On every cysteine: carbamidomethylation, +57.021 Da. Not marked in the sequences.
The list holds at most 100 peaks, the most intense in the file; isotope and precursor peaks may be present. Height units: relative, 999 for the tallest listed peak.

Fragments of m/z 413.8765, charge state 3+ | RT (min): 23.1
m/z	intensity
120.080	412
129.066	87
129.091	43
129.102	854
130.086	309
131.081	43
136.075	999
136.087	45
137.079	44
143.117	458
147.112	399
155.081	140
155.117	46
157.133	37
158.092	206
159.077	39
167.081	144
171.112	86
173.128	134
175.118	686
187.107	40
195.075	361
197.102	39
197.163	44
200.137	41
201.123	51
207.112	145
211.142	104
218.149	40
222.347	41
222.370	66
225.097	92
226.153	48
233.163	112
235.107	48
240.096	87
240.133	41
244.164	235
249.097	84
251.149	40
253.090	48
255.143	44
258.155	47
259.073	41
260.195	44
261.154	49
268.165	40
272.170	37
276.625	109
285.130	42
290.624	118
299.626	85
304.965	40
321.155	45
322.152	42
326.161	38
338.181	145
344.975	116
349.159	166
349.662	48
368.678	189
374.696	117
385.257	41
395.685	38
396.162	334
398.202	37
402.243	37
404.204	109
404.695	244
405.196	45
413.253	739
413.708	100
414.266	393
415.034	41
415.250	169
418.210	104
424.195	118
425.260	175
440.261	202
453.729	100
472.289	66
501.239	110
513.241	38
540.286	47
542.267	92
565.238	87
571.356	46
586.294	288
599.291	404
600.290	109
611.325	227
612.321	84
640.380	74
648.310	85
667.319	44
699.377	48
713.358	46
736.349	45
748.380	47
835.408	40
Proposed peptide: GLYASHADLHR
Confidence: 0.99
Matched intensity: 24%
Precursor neutral mass: 1238.608 Da
Stretches of unproven order: G1-L2, L9-H10
Fragment assignments: y1 = 175.118; y3 = 425.260; y4 = 540.286; y5 = 611.325; y6 = 748.380; y6^2 = 374.696; y7 = 835.408; y7^2 = 418.210; y8^2 = 453.729; b2 = 171.112; y1-NH3 = 158.092; a2 = 143.117; imm(Y) = 136.075; imm(Y) isotope = 137.079

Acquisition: In terms of species, the sample is from Mus musculus. Proteomic profiling of mouse male germ cells isolated at nine sub-stages of spermatogenesis, from spermatogonia through meiosis to round spermatids. Each sample's peptides were split into five high-pH fractions and each fraction was analysed three times. Sample details: material: male germ cells; fraction: fraction 2. Protease for the digest: trypsin. How were the spectra acquired? On Q Exactive HF, using HCD.